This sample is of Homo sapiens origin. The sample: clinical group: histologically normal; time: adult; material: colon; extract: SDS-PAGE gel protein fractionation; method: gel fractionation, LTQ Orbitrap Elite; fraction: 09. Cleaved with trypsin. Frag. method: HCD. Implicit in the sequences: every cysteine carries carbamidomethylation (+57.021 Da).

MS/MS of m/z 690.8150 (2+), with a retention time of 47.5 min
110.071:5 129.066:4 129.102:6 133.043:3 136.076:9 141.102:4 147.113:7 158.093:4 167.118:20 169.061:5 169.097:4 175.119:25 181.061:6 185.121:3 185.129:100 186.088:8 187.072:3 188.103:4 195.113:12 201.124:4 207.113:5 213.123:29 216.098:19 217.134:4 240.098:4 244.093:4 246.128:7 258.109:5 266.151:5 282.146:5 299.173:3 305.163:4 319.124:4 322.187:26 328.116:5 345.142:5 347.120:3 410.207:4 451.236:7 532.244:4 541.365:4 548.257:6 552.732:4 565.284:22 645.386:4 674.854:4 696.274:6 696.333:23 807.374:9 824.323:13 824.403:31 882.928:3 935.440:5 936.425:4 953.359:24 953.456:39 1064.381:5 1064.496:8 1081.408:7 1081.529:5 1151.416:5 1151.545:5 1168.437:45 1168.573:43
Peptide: [Acetyl]-GISQEQMNEFR, very high, 99%
Modified residues: acetylation on the N-terminus | Elemental formula: C57H89N17O21S | Theoretical neutral mass: 1379.6140 Da | Precursor error: +1.1 ppm | Intensity explained: 31% | Source protein: Alpha-actinin-1 (ACTN1, P12814) | Taxon: Homo sapiens
Peak annotations: 175.119 y1+ +R; 322.187 y2+ +F; 451.236 y3+ +E; 213.123 b2+ +[Acetyl]-GI; 158.093 y1-NH3+; 305.163 y2-NH3+; 195.113 b2-H2O+; 282.146 b3-H2O+; 410.207 b4-H2O+; 185.129 a2+; 345.142 int SQE